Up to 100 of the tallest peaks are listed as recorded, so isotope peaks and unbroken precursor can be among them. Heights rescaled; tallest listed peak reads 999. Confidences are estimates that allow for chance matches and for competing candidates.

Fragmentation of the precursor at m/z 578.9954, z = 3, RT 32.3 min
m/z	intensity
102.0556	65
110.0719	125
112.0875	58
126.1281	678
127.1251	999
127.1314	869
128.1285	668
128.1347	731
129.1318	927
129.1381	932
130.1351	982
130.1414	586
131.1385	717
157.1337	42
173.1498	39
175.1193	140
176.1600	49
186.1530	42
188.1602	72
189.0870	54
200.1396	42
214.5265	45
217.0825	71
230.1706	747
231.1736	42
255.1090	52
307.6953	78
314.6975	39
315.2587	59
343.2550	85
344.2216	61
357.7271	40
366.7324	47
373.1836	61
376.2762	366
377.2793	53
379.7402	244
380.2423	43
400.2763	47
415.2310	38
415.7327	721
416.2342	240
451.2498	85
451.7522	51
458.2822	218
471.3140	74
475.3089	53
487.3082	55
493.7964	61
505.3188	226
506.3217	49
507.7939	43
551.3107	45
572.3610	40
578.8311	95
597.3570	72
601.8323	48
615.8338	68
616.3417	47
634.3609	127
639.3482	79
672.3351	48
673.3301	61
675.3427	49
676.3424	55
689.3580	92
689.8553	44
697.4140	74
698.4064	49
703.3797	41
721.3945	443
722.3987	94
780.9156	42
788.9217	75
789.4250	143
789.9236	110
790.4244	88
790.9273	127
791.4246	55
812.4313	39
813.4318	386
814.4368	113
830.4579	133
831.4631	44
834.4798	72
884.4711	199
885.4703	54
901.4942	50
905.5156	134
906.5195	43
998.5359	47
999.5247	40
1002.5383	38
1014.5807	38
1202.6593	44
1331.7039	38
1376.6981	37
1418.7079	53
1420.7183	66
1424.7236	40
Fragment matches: y1 376.2762; y2 505.3188; y3 634.3609; y4 721.3945; y5 834.4798; y6 905.5156; y9^2+ 639.3482; b1 343.2550; b2 458.2822; b3^2+ 307.6953; b5 830.4579; b5^2+ 415.7327; b6 901.4942; b6^2+ 451.2498; b7 1014.5807; b7^2+ 507.7939; b8^2+ 551.3107; b9^2+ 615.8338; y2-18 487.3082; y4-18 703.3797; y7-18 1002.5383; b3-17 597.3570; b4-18 697.4140; b4-17 698.4064; b5-17 813.4318; b6-17 884.4711; a1 315.2587; internal-TD-28 189.0870; internal-TD 217.0825; internal-DRT 373.1836; Imm-E 102.0556; Imm-R-17 112.0875; intact tag 230.1706; tag reporter 126.1281; tag reporter 127.1251; tag reporter 127.1314; tag reporter 128.1285; tag reporter 128.1347; tag reporter 129.1318; tag reporter 129.1381; tag reporter 130.1351; tag reporter 130.1414; tag reporter 131.1385; intact tag M+1 231.1736; y1 M+1 377.2793; b5^2+ M+1 416.2342; b6^2+ M+1 451.7522; y2 M+1 506.3217; y4 M+1 722.3987; b5-17 M+1 814.4368; b5 M+1 831.4631; b6-17 M+1 885.4703; y6 M+1 906.5195
Rank 1: (tmt)-IDRTDAISEEK(tmt) [99%]
Modified residues: a TMT 6/10/11-plex tag on the N-terminus and a TMT 6/10/11-plex tag on K11
Explained intensity: 82%
Bond coverage: 9 of 10
Source protein: Small COPII coat GTPase SAR1A (Sar1a, P36536)
Protein's organism: Mus musculus
Order not fixed by the main ion series: T4-D5

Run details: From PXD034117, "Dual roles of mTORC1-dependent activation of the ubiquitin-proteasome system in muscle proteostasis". The sample is from Mus musculus. The sample: material: skeletal muscle. Peptides were generated by digestion with trypsin. Data acquired on Q Exactive HF.